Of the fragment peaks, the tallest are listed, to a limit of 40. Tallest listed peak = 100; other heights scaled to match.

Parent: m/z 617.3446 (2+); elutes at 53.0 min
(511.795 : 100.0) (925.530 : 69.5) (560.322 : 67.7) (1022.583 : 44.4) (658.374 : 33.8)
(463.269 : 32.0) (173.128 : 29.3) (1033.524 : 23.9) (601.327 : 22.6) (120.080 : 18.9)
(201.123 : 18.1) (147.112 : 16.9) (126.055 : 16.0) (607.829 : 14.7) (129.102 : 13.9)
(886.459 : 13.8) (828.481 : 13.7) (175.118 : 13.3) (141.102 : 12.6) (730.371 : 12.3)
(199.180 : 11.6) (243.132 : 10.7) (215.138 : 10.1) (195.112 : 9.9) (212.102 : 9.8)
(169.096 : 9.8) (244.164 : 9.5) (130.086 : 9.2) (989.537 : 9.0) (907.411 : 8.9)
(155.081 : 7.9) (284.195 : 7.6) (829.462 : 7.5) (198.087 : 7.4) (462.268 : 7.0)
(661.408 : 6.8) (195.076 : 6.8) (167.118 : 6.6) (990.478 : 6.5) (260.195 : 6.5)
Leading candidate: (+43.01)-APPPGLPAETIK
P(correct): 0.99
Could also be: nothing close
Modified residues: carbamylation on the N-terminus; Precursor mass error: -1.5 ppm; Matched intensity: 64%; Backbone bonds with an ion: 7 of 11; From protein: Cyclin-dependent kinase 4 (CDK4, P11802); Location: 107-118; Protein's organism: Homo sapiens; Observed mass: 1232.675 Da
Identified fragments: [(129.102, "y1-H2O"), (130.086, "y1-NH3"), (141.102, "int. PA-CO"), (147.112, "y1"), (155.081, "int. PG"), (167.118, "int. PP-CO"), (169.096, "int. PA"), (195.112, "int. PP"), (212.102, "b2"), (215.138, "int. TI"), (260.195, "y2"), (462.268, "int. PPPGL"), (463.269, "y9++"), (511.795, "y10++"), (560.322, "y11++"), (658.374, "y6"), (828.481, "y8"), (925.530, "y9"), (1022.583, "y10")]

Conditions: Material from Homo sapiens was analysed. Recorded for this sample: run type: fraction series; strain: HEK293; material: cells; dose: 1 mg peptide; fraction: 01. enzyme=trypsin. Dissociation method: HCD.